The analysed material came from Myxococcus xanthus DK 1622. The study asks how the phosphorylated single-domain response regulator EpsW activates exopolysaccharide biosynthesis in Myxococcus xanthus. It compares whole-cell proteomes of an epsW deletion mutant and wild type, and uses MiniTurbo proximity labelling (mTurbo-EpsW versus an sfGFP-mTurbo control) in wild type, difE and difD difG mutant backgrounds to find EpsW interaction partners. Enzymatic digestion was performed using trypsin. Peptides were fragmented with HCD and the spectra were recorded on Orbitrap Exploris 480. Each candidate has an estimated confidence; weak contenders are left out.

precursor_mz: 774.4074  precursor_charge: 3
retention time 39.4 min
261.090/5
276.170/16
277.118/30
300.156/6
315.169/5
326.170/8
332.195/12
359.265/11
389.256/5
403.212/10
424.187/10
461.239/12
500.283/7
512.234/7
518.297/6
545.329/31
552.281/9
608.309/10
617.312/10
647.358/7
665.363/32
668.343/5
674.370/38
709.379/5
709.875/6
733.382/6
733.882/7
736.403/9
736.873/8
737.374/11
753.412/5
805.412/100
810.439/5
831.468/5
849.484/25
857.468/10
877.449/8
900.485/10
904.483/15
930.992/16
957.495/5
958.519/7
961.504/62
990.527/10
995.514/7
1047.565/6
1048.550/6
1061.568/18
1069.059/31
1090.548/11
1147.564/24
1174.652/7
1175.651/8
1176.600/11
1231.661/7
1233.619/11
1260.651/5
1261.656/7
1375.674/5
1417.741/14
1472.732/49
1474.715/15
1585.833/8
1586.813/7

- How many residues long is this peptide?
  The peptide has 21 residues.

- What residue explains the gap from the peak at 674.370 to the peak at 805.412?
  Subtraction gives 131.042, which matches the residue mass of methionine (M) (131.040).

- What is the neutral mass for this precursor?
  Take the m/z, subtract 1.00728, multiply what remains by 3, and you get 2320.200 Da.

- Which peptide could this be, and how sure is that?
  AIFEFKLPDLGEGVMEGELVK
Probability: 99%

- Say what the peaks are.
  805.412 -> y7 | 961.504 -> y9 | 1472.732 -> y14 | 674.370 -> y6 | 1069.059 -> y19 2+ | 545.329 -> y5 | 277.118 -> int(FE) | 849.484 -> b7 | 1147.564 -> y11 | 1061.568 -> b9 | 276.170 -> int(FK) | 930.992 -> y17 2+ | 904.483 -> y8 | 1417.741 -> b13 | 332.195 -> b3 | 461.239 -> b4 | 737.374 -> y14 2+ isotope | 1090.548 -> y10 | 359.265 -> y3 | 403.212 -> y7 2+ | 857.468 -> y16 2+ | 424.187 -> int(FEF) | 608.309 -> b5 | 736.403 -> b6 | 552.281 -> int(FEFK) | 736.873 -> y14 2+ | 326.170 -> int(LPD) | 1175.651 -> b10 isotope | 1585.833 -> y15 | 995.514 -> y18 2+ | 1261.656 -> y12 isotope | 512.234 -> int(PDLGE) | 1231.661 -> b11 | 1174.652 -> b10 | 300.156 -> int(LGE) | 518.297 -> int(EFKL) | 709.875 -> b13 2+ isotope | 709.379 -> b13 2+ | 389.256 -> int(FKL) | 1375.674 -> y13 | 261.090 -> int(ME) | 1260.651 -> y12 | 831.468 -> b7-H2O

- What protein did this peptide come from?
  Dihydrolipoamide acetyltransferase component of pyruvate dehydrogenase complex (MXAN_4217, Q1D4N1), residues 2 to 22.

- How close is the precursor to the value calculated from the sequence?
  The m/z calculates to 774.4081, so the error is -0.9 ppm.

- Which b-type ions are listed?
  b3, b4, b5, b6, b7, b9, b10, b11 and b13.